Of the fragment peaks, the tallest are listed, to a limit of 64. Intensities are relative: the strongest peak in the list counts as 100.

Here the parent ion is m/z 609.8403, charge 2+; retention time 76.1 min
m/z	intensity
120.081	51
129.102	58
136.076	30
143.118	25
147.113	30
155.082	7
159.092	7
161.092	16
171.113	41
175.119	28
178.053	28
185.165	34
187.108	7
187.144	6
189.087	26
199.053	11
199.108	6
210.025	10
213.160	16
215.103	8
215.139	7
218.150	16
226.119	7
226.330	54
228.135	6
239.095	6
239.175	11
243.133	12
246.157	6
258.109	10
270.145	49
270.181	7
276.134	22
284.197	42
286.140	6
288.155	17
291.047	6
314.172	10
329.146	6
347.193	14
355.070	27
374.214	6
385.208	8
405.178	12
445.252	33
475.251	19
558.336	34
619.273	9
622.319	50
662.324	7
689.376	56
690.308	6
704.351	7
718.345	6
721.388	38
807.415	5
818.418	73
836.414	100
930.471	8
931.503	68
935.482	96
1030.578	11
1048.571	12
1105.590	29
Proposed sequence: LGIVDVFQEAK
Confidence in the match: 0.99
Runners-up: -
Theoretical neutral mass: 1217.6656 Da; Error: +0.4 ppm; Matched intensity: 52%; Backbone bonds with an ion: 10 of 10; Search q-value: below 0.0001; Protein match: Serpin family B member 9 (Serpinb9, A0A8I6A0T8); Residues: 309-319; Protein's organism: Rattus norvegicus; Order taken from the database: none
Annotated peaks:
120.081	51	Imm-F
129.102	58	y1-H2O+
136.076	30	unknown
143.118	25	a2+
147.113	30	y1+
155.082	7	unknown
159.092	7	unknown
161.092	16	unknown
171.113	41	b2+
175.119	28	unknown
178.053	28	unknown
185.165	34	int IV-CO
187.108	7	int VD-CO
187.144	6	unknown
189.087	26	unknown
199.053	11	unknown
199.108	6	unknown
210.025	10	unknown
213.160	16	int IV
215.103	8	int VD
215.139	7	unknown
218.150	16	y2+
226.119	7	unknown
226.330	54	unknown
228.135	6	unknown
239.095	6	unknown
239.175	11	unknown
243.133	12	unknown
246.157	6	unknown
258.109	10	int QE
270.145	49	unknown
270.181	7	int GIV
276.134	22	int FQ
284.197	42	b3+
286.140	6	unknown
288.155	17	unknown
291.047	6	unknown
314.172	10	int VDV
329.146	6	int QEA
347.193	14	y3+
355.070	27	unknown
374.214	6	unknown
385.208	8	int GIVD
405.178	12	int FQE
445.252	33	unknown
475.251	19	y4+
558.336	34	unknown
619.273	9	unknown
622.319	50	y5+
662.324	7	unknown
689.376	56	unknown
690.308	6	unknown
704.351	7	unknown
718.345	6	unknown
721.388	38	y6+
807.415	5	unknown
818.418	73	unknown
836.414	100	y7+
930.471	8	unknown
931.503	68	unknown
935.482	96	y8+
1030.578	11	unknown
1048.571	12	y9+
1105.590	29	y10+

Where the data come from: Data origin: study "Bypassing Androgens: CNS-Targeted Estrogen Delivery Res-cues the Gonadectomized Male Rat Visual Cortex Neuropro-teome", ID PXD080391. Sample organism: Rattus norvegicus. Recorded for this sample: strain: Brown Norway; material: visual cortex. Protein digestion was performed with trypsin. Instrument of acquisition: Orbitrap Exploris 480.